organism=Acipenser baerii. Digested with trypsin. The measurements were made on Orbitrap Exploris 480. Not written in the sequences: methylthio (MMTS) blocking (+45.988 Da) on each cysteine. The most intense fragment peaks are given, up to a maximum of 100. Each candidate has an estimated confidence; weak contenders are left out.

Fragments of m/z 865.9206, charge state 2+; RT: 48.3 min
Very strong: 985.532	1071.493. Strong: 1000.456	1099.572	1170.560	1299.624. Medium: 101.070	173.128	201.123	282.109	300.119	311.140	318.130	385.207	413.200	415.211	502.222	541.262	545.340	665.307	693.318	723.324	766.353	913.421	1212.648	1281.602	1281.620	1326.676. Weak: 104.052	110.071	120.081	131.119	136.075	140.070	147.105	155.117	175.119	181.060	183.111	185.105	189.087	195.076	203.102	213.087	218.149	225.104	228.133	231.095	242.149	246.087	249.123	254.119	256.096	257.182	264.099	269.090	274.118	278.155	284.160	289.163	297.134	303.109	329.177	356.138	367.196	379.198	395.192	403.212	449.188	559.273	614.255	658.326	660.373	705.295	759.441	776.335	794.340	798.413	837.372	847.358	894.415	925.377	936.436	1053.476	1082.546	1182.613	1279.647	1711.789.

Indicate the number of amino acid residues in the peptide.
The peptide has 16 residues.

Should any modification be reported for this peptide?
No, none.

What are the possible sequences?
ESGMNLNPEVDGTLVR
Reliability: secure

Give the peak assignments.
104.052 = M immonium; 175.119 = y1; 189.087 = a2; 256.096 = b3-H2O; 303.109 = internal GMN; 545.340 = y5; 614.255 = b6-H2O; 660.373 = y6; 759.441 = y7; 985.532 = y9; 1053.476 = b10-H2O; 1071.493 = b10; 1082.546 = y10-NH3; 1099.572 = y10; 1212.648 = y11; 1326.676 = y12
Probable co-eluting peptide: ETSLQVASFTYSHMK, charge 2, m/z 864.91; its peaks: 278.155 = y2; 318.130 = b3; 415.211 = y3; 559.273 = b5; 665.307 = y5; 766.353 = y6; 913.421 = y7; 1000.456 = y8; 1170.560 = y10